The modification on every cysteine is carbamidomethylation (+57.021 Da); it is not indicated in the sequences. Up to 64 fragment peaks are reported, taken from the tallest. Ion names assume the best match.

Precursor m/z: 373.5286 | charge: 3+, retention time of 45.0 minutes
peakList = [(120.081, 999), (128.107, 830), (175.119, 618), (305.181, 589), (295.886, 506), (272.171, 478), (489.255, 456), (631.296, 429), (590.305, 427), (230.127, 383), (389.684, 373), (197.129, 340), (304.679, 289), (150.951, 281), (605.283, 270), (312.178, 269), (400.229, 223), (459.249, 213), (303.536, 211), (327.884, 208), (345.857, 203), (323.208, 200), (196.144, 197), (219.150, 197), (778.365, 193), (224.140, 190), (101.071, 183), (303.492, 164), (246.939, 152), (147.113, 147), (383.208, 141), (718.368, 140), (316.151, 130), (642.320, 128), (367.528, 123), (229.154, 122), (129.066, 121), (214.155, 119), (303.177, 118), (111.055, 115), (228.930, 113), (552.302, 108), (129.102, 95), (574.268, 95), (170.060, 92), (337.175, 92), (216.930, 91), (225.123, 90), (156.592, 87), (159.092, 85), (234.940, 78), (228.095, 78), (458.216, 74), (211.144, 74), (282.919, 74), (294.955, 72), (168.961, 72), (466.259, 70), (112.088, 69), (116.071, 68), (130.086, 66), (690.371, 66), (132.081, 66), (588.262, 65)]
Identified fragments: 175.119 is y1, 312.178 is y2, 156.592 is y2++, 459.249 is y3, 230.127 is y3++, 574.268 is y4, 631.296 is y5, 316.151 is y5++, 778.365 is y6, 389.684 is y6++, 224.140 is b2-H2O, 225.123 is b2-NH3, 323.208 is b3-H2O, 642.320 is b6-H2O, 101.071 is a1, 214.155 is a2, 367.528 is parent-H2O+++, 112.088 is immonium R-NH3, 120.081 is immonium F
Peptide call: QLVFGDFHR [confident]
Calculated monoisotopic mass: 1117.5669 Da | Precursor error: -2.6 ppm | Intensity explained: 36% | Bonds covered: 6 of 8 | Protein: DUF6081 family protein (KB449_16660, A0ABT6TIQ6) | Position in protein: 4-12 | Neutral mass: 1117.564 Da

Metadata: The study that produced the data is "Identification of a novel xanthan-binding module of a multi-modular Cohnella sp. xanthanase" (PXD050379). This one is from Cohnella sp. The sample: strain: 56 VKM B-36720; genome: JAZDQE000000000; material: culture supernatant (secretome); extract: in-gel tryptic digest. Protease: trypsin. Acquisition: HCD on Q Exactive HF.